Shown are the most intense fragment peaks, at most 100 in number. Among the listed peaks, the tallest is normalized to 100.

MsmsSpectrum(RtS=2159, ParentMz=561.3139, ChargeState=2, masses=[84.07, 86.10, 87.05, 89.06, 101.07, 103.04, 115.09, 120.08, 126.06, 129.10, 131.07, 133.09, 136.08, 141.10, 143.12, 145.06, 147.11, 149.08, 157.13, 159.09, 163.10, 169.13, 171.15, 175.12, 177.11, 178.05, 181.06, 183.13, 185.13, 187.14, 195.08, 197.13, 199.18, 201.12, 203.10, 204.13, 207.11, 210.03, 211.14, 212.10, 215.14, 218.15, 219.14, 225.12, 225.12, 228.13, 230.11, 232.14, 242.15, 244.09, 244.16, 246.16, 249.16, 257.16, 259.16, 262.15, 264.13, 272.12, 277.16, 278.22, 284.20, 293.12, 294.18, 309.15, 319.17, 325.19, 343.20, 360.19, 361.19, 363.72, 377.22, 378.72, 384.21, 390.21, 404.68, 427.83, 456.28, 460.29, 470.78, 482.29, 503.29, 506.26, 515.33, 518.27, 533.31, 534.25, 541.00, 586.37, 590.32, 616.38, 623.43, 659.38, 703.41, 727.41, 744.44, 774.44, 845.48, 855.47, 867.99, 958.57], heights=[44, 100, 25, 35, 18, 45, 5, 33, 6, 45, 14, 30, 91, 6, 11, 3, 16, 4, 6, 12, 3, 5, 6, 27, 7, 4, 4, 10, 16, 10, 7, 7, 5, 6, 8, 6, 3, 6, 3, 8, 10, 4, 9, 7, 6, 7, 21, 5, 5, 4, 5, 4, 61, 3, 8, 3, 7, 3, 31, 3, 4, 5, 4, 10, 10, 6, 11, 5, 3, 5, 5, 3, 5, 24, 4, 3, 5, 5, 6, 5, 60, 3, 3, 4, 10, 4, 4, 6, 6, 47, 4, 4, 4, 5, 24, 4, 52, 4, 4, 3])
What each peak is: 86.10 L/I immonium | 101.07 Q immonium | 136.08 Y immonium | 145.06 int SG | 157.13 int IA-CO | 175.12 y1 | 185.13 int IA | 187.14 int LT-CO | 197.13 int LT-H2O | 212.10 int TQ-H2O | 215.14 int LT | 230.11 int TQ | 232.14 y2 | 242.15 int QI | 249.16 a2 | 277.16 b2 | 319.17 y3 | 325.19 int LTQ-H2O | 343.20 int LTQ | 360.19 b3-H2O | 363.72 y7-H2O++ | 390.21 y4 | 456.28 int LTQI | 470.78 y9-H2O++ | 503.29 y5 | 506.26 b4 | 616.38 y6 | 727.41 y7-NH3 | 744.44 y7 | 845.48 y8 | 958.57 y9
Rank 1: YLTQIIASGR
How sure: fairly confident
PTMs: none; Elemental formula: C50H84N14O15; Theoretical neutral mass: 1120.6241 Da; Mass error: -9.6 ppm; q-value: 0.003; Residues the ladder does not order: none

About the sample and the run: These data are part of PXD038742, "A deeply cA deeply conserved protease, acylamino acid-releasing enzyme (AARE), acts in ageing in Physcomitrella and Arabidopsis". Protonema extracts; anti-GFP (GFP-Trap) immunoprecipitation of Citrine-tagged AARE; SDS-PAGE band excision or on-bead trypsin digestion, C18 StageTips; nanoLC-MS/MS on Orbitrap Q Exactive Plus; Mascot and MaxQuant label-free quantification. Sample conditions: organism: Physcomitrella patens. Digested with trypsin.